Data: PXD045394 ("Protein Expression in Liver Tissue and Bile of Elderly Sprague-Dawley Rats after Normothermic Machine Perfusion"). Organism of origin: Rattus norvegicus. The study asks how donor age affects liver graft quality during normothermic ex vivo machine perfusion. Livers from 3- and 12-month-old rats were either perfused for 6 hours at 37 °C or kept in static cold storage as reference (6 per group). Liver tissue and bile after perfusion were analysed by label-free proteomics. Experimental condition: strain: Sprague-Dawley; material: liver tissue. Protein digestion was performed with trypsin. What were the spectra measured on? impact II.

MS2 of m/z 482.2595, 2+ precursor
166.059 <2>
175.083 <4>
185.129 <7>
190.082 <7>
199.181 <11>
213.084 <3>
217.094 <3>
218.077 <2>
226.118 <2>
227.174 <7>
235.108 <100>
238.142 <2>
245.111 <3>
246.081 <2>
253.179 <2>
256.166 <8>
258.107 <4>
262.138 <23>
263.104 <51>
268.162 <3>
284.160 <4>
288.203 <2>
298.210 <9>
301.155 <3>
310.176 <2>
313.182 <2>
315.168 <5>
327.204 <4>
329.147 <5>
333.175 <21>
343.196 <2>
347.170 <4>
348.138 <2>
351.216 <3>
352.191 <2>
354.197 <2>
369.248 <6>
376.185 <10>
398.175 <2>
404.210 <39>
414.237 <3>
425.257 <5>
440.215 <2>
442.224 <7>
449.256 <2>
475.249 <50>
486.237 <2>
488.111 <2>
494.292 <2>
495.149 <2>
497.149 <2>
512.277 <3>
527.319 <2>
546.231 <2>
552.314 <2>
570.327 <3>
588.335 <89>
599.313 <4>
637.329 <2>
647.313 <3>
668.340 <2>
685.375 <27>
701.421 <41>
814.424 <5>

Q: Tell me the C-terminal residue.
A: K (lysine).

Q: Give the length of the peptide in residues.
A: Residue count: 9.

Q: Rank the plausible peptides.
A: DFILAAADK
Certainty: confident, 99%

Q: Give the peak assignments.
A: 185.129 (LA internal), 199.181 (IL-CO internal), 227.174 (IL internal), 235.108 (a2), 245.111 (y2-NH3), 256.166 (LAA internal), 258.107 (AAD internal), 262.138 (y2), 263.104 (b2), 298.210 (ILA internal), 315.168 (y3-H2O), 327.204 (LAAA internal), 329.147 (AAAD internal), 333.175 (y3), 351.216 (y7++), 369.248 (ILAA internal), 376.185 (b3), 404.210 (y4), 475.249 (y5), 570.327 (y6-H2O), 588.335 (y6), 701.421 (y7)